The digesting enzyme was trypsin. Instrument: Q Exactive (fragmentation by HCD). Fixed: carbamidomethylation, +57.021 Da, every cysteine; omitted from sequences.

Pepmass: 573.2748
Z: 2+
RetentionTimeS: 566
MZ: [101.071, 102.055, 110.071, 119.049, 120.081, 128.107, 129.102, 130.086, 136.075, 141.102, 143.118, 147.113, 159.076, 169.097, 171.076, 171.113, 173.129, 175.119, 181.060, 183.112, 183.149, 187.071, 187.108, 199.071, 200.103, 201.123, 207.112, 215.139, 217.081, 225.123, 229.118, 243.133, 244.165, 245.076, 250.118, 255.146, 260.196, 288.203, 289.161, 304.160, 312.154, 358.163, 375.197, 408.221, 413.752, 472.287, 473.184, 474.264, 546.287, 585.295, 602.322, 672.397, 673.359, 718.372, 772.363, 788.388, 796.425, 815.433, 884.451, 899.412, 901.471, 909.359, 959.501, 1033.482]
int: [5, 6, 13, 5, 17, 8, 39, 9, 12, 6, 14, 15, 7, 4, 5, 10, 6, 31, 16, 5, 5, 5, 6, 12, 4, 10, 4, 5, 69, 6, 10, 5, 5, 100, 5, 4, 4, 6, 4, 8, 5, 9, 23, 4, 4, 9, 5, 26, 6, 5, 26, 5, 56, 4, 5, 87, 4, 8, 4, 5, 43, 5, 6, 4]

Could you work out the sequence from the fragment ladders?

A precursor at m/z 573.2748 with charge 2+ means a neutral mass of 1144.535 Da.

y ladder from the C-terminus, baseline water + proton = 19.018:
y1 175.119: +156.101 = R
y2 304.160: +129.041 = E
y3 375.197: +71.037 = A
y4 474.264: +99.067 = V
y5 602.322: +128.058 = Q
y6 673.359: +71.037 = A
y7 788.388: +115.029 = D
y8 901.471: +113.083 = L/I
MH+ exceeds the last y ion by 244.07, corresponding to a gap, perhaps D + E, or M(+15.99) + P

b-ion ladder, read starting at the N-terminus, from a single proton (1.007):
b2 245.076: +244.069 = a gap, perhaps D + E, or M(+15.99) + P
b3 358.163: +113.087 = L/I
b4 473.184: +115.021 = D

Partial sequence: [244.069]LDAQVAER. L stands for leucine or isoleucine, which have the same mass.

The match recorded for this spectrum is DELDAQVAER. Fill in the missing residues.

244.069: DE, 244.070 by calculation
The whole peptide comes to 1144.536 Da, against 1144.535 measured.

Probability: 99%
Assignments:
* 101.071 = imm(Q)
* 102.055 = imm(E)
* 143.118 = VA-CO internal
* 159.076 = DA-CO internal
* 171.113 = VA internal
* 175.119 = y(1)
* 187.071 = DA internal
* 200.103 = AQ internal
* 201.123 = LD-CO internal
* 215.139 = EL-CO internal
* 217.081 = a(2)
* 225.123 = EL-H2O internal
* 229.118 = LD internal
* 243.133 = EL internal
* 245.076 = b(2)
* 304.160 = y(2)
* 358.163 = b(3)
* 375.197 = y(3)
* 473.184 = b(4)
* 474.264 = y(4)
* 585.295 = y(5)-NH3
* 602.322 = y(5)
* 673.359 = y(6)
* 788.388 = y(7)
* 884.451 = y(8)-NH3
* 901.471 = y(8)